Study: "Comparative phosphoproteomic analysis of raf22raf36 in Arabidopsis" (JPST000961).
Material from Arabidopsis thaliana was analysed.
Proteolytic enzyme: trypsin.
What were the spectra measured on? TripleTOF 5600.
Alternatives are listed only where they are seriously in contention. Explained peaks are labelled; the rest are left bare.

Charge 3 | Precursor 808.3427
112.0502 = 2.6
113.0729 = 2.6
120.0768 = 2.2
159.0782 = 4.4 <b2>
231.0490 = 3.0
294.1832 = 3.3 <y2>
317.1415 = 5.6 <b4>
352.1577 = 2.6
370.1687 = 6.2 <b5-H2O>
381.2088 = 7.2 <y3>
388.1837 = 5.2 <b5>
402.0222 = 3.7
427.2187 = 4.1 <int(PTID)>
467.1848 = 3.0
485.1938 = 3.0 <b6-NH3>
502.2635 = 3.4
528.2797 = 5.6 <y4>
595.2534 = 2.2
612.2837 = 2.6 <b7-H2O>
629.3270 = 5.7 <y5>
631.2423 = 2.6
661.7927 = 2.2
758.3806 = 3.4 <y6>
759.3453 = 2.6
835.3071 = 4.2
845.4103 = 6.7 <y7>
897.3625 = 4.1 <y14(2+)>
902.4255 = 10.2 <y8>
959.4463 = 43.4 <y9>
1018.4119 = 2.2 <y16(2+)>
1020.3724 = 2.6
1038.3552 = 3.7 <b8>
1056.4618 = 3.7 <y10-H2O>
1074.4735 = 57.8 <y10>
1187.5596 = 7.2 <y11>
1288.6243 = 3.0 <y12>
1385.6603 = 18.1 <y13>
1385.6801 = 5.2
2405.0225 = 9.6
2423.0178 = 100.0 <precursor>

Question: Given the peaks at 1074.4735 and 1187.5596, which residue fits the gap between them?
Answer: Taking the difference yields 113.0861, in agreement with leucine or isoleucine (L/I), residue mass 113.0841.

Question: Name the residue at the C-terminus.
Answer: Lysine (K)

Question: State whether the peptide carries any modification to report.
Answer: Yes, it carries glutathionylation on C8.

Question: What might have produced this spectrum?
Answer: GTGTANQC(+305.07)PTIDGGSETFSFK (confidence 90%)

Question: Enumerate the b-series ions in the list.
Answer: b2, b4, b5 and b8.

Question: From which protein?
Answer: Oxygen-evolving enhancer protein 1-1, chloroplastic (PSBO1, P23321), residues 107 to 127; number of other genes with the same peptide: 5.

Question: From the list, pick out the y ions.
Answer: y2, y3, y4, y5, y6, y7, y8, y9, y10, y11, y12, y13, y14 and y16.

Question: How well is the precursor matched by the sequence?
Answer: +0.4 ppm, based on a calculated m/z of 808.3424.